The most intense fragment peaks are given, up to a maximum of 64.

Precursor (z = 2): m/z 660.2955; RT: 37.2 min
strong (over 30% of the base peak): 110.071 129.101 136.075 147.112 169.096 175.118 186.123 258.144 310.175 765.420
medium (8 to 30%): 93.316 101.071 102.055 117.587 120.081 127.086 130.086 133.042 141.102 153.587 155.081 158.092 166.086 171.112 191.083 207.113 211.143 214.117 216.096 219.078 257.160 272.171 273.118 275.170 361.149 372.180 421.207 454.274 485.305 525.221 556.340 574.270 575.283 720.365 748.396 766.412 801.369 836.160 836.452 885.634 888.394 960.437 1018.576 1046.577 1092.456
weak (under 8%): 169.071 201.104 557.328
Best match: NVM(+15.99)ASFNTEYK, very high, 99%
Precursor error: -7.5 ppm | Share of listed intensity explained: 37% | Cleavages seen: 6 of 10 | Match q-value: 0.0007 | Protein's organism: Nitrospira moscoviensis | Neutral mass: 1318.576 Da | Order not fixed by the main ion series: N1-V2, F6-E9
Peak annotations:
m/z 147.112: y1
m/z 310.175: y2
m/z 801.369: y6
m/z 888.394: y7
m/z 214.117: b2
m/z 361.149: b3
m/z 129.101: y1-H2O
m/z 130.086: y1-NH3
m/z 421.207: y3-H2O
m/z 186.123: a2
m/z 102.055: imm E
m/z 120.081: imm F
m/z 136.075: imm Y

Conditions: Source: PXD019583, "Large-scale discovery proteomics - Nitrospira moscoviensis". Taxon: Nitrospira moscoviensis. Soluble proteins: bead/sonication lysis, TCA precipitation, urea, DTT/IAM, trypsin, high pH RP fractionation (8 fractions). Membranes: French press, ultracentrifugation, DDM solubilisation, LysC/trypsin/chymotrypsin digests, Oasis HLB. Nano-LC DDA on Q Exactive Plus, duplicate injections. Conditions of this sample: run type: fraction series; strain: M-1; genome: NZ_CP011801.1; material: cells; medium: NOB mineral salts medium with nitrite; setting: membrane bioreactor, steady state; extract: soluble protein fraction, high pH reversed-phase fractionated; fraction: high pH fraction 4. Enzymatic digestion was performed using trypsin.